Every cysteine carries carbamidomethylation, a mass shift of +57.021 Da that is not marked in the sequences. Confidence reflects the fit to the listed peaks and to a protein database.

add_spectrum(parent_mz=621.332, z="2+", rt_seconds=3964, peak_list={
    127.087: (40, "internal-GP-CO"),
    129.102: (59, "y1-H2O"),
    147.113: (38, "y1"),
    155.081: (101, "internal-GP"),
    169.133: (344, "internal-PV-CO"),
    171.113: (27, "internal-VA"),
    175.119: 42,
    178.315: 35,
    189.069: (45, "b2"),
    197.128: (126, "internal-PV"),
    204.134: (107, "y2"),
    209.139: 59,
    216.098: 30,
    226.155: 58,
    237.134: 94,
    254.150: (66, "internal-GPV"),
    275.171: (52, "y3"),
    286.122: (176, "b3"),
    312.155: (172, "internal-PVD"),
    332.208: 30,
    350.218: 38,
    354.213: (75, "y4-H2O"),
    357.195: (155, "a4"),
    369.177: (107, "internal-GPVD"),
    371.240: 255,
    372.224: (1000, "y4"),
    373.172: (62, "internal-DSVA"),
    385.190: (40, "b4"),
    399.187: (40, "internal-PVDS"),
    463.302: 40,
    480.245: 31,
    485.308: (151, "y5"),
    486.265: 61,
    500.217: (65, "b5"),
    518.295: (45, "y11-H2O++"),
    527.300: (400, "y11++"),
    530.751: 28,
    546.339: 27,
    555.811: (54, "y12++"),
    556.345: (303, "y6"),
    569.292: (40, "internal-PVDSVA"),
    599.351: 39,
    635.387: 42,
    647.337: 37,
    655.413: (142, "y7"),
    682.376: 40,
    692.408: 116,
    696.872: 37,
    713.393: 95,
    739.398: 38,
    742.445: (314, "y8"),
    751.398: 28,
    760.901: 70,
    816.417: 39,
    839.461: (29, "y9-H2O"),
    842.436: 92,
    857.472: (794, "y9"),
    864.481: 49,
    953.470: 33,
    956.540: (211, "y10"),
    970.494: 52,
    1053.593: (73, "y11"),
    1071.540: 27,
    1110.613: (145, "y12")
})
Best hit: MGPVDSVALPAGK
Estimated probability: 0.99
Other contenders: -
Modifications: none | Formula: C54H92N14O17S | Theoretical neutral mass: 1240.6486 Da | Intensity explained: 77% | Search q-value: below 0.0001
Probable second peptide in the scan: HVLITAGPTQENIDPVR/3 at m/z 620.67, with 175.119 [y1]; 237.134 [b2]; 350.218 [b3]; 371.240 [y3]; 463.302 [b4]; 486.265 [y4]; 599.351 [y5]; 635.387 [b6]; 692.408 [b7]; 713.393 [y6]; 842.436 [y7]; 970.494 [y8]; 1071.540 [y9]

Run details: The study asks whether a non-polymerizing form of uromodulin that keeps the external hydrophobic patch (THP+EHP) exists in urine and serum. Uromodulin was immunoprecipitated from human urine (after removing polymerizing THP) or from serum and digested with trypsin or chymotrypsin to map its C terminus by LC-MS/MS with different fragmentation modes. Experimental condition: organism: Homo sapiens; method: Orbitrap Fusion Lumos, trypsin digest, EThcD. Cleavage enzyme: trypsin. Fragmentation used: HCD.